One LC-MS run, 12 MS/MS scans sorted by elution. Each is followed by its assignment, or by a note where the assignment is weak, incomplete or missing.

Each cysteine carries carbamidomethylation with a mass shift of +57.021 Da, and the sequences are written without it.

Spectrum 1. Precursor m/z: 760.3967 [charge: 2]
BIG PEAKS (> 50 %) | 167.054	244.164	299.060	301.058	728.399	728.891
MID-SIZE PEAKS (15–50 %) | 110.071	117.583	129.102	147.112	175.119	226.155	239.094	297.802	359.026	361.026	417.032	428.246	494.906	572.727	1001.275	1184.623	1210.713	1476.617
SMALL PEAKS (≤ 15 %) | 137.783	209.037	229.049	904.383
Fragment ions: nothing assigned
Candidates: not identified
Precursor neutral mass: 1518.779 Da

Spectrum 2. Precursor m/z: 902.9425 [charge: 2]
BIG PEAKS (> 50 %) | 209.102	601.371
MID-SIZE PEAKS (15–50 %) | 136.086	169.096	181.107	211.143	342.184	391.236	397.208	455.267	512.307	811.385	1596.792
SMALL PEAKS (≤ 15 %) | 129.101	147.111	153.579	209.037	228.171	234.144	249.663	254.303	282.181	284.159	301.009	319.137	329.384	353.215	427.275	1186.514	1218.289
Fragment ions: nothing assigned
Candidates: not identified
Precursor neutral mass: 1803.870 Da

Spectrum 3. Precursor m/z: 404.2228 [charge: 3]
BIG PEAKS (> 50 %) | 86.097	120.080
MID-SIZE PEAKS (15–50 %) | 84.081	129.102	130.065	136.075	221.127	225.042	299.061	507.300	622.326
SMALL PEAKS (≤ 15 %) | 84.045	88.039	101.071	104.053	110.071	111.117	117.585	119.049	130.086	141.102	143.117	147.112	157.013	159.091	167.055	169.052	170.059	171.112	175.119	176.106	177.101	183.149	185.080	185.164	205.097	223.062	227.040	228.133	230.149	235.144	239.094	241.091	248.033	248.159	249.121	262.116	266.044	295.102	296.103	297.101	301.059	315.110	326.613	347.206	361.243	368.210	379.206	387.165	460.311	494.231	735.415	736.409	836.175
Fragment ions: nothing assigned
Candidates: unassigned
Precursor neutral mass: 1209.647 Da

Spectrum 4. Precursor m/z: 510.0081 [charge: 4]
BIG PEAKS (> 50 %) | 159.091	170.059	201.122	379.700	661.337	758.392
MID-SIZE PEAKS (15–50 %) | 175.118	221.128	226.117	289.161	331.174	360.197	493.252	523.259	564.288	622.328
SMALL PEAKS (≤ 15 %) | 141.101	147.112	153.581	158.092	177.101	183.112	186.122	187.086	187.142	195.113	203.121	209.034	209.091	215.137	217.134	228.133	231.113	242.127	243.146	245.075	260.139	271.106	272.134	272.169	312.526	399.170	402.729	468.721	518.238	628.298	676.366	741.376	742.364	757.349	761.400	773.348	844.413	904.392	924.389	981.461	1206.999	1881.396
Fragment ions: nothing assigned
Candidates: not identified
Precursor neutral mass: 2036.003 Da
A peptide near this m/z would explain some peaks: WTFDKDEINKPPAGFGGR (4+), giving y1 175.118, y3 289.161, y5 493.252, y6 564.288, y7 661.337, y8 758.392

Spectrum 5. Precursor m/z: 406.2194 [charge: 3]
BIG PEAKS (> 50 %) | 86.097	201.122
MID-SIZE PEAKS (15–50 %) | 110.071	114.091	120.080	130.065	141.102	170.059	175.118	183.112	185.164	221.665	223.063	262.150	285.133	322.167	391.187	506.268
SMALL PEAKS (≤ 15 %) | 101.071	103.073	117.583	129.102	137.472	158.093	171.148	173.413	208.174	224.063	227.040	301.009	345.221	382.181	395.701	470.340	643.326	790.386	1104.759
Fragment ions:
mz,ion
86.097,L/I immonium
110.071,H immonium
120.080,F immonium
158.093,y1-NH3
175.118,y1
201.122,a2
285.133,int FH
322.167,y5++
395.701,y6++
506.268,y4
643.326,y5
790.386,y6
Candidates:
1. DLVVFHFSPR (0.70)
Precursor neutral mass: 1215.636 Da

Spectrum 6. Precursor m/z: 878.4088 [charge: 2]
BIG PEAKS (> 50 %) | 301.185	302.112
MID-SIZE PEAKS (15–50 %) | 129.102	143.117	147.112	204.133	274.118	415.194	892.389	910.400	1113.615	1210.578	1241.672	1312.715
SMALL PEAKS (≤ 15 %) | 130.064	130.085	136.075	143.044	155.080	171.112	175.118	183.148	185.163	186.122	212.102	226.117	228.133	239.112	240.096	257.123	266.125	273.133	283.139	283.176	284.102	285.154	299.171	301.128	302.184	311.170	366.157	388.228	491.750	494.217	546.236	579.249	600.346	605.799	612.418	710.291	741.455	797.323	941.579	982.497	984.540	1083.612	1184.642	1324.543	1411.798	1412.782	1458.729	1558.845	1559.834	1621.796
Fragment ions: nothing assigned
Candidates: not identified
Precursor neutral mass: 1754.803 Da
A peptide near this m/z would explain some peaks: AVQQGPQGPIVFVAGAGDTVEIRPVK (3+), giving y1 147.112, b2 171.112, b3 299.171, y5 612.418, y8 941.579, y13 1312.715, y14 1411.798

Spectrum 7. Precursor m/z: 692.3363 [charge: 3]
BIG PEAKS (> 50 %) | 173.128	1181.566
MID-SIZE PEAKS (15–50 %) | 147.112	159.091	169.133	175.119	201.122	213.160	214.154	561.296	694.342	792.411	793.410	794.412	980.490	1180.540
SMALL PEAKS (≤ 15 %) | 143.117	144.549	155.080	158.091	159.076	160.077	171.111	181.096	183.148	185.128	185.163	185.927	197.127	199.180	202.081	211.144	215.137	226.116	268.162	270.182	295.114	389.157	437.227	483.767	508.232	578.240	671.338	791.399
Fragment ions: nothing assigned
Candidates: unassigned
Precursor neutral mass: 2073.987 Da

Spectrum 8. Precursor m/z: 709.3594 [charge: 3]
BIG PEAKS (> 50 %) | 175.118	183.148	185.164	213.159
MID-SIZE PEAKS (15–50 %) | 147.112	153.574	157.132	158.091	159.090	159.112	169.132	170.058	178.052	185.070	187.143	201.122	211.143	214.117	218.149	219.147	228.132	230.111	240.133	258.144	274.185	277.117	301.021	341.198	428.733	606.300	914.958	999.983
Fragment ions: nothing assigned
Candidates: no peptide assigned
Precursor neutral mass: 2125.056 Da

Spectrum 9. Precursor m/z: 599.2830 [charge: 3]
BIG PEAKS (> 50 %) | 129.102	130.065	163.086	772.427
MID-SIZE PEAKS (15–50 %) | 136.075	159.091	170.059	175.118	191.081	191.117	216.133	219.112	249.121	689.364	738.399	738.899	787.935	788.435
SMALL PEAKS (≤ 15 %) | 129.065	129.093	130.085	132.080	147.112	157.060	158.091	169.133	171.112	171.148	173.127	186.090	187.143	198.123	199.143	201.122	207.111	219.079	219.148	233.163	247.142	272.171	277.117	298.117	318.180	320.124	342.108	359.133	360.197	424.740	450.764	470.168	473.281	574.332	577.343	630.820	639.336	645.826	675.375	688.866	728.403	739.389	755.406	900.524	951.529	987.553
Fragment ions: nothing assigned
Candidates: unidentified
Precursor neutral mass: 1794.827 Da

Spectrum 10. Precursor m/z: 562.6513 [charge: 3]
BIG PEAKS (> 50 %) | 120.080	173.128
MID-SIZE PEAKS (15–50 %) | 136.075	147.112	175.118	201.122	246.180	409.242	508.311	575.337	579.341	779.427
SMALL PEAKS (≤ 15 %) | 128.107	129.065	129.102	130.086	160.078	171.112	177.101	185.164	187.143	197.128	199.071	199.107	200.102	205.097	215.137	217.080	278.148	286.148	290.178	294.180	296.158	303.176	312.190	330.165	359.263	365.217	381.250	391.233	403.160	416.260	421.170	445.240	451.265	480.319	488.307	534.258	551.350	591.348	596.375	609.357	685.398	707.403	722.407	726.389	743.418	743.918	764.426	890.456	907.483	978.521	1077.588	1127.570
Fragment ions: nothing assigned
Candidates: no peptide assigned
Precursor neutral mass: 1684.932 Da

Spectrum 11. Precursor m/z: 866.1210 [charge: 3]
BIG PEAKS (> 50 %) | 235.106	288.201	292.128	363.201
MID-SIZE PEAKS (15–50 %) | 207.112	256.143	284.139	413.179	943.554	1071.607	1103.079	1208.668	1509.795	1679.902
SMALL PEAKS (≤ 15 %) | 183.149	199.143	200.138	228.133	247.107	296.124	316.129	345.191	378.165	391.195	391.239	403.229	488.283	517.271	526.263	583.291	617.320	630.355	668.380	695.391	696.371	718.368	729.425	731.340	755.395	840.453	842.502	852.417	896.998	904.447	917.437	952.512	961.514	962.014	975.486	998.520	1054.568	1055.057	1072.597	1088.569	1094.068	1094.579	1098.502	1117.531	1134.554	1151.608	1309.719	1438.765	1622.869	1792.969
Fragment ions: nothing assigned
Candidates: no reliable match
Precursor neutral mass: 2595.341 Da

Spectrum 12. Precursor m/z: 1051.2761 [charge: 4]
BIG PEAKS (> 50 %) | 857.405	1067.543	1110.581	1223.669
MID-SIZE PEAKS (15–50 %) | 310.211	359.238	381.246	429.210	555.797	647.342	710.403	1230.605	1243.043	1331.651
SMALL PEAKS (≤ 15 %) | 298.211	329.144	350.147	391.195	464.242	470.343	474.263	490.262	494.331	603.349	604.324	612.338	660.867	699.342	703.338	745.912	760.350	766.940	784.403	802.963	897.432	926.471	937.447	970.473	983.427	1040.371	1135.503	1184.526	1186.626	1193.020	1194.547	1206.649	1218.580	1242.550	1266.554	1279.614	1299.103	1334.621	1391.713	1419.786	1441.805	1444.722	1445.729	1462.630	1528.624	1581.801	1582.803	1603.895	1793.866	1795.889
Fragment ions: nothing assigned
Candidates: no reliable match
Precursor neutral mass: 4201.075 Da
A peptide near this m/z would explain some peaks: IAVQEANRLDIPVIAIVDSNCDPDHITYPIPGNDDAIR (4+), giving y3 359.238, y4 474.263, b6 612.338, y6 703.338, y8 857.405, y10 1067.543, b11 1223.669, y11 1230.605, y12 1331.651, b13 1419.786, y14 1581.801

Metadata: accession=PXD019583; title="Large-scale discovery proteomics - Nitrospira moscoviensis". Origin (species): Nitrospira moscoviensis. Conditions of this sample: run type: fraction series; strain: M-1; genome: NZ_CP011801.1; material: cells; medium: NOB mineral salts medium with nitrite; setting: membrane bioreactor, steady state; extract: soluble protein fraction, high pH reversed-phase fractionated; fraction: high pH fraction 6. Proteins were proteolysed with trypsin. The instrument in this experiment was Q Exactive.